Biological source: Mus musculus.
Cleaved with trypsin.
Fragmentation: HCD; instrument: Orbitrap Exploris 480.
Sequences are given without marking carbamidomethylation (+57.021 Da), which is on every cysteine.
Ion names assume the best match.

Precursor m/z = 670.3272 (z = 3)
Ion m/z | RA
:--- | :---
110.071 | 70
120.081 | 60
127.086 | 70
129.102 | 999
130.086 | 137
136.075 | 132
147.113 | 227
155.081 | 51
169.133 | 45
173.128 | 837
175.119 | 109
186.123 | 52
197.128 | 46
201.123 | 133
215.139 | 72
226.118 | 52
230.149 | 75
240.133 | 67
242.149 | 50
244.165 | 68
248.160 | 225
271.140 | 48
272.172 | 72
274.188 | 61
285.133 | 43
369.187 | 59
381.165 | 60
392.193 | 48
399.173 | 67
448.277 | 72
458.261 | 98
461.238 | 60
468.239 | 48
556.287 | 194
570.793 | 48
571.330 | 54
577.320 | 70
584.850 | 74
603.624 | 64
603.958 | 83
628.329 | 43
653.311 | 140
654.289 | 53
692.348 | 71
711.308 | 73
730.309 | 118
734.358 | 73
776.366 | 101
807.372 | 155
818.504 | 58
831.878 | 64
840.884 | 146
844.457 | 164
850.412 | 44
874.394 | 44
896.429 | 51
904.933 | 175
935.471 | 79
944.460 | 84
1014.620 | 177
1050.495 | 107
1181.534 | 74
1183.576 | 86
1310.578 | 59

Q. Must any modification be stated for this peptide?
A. No, nothing to report.

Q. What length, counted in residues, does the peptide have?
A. Peptide length = 17 residues.

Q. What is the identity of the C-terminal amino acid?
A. K, lysine.

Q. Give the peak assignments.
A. 147.113: y1, 248.160: y2, 448.277: y4, 577.320: y5, 692.348: y6, 807.372: y7, 935.471: y8, 468.239: y8²⁺, 1050.495: y9, 1181.534: y10, 1310.578: y11, 776.366: y13²⁺, 840.884: y14²⁺, 904.933: y15²⁺, 603.624: y15³⁺, 201.123: b2, 458.261: b4, 129.102: y1-H2O, 130.086: y1-NH3, 230.149: y2-H2O, 711.308: y12-NH3²⁺, 831.878: y14-H2O²⁺, 896.429: y15-NH3²⁺, 173.128: a2, 197.128: int. LT-H2O, 215.139: int. LT, 242.149: int. LQ, 603.958: y15³⁺ 13C

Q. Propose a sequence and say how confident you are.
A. SLKELQEMDKDDESLTK
Est. probability: 99%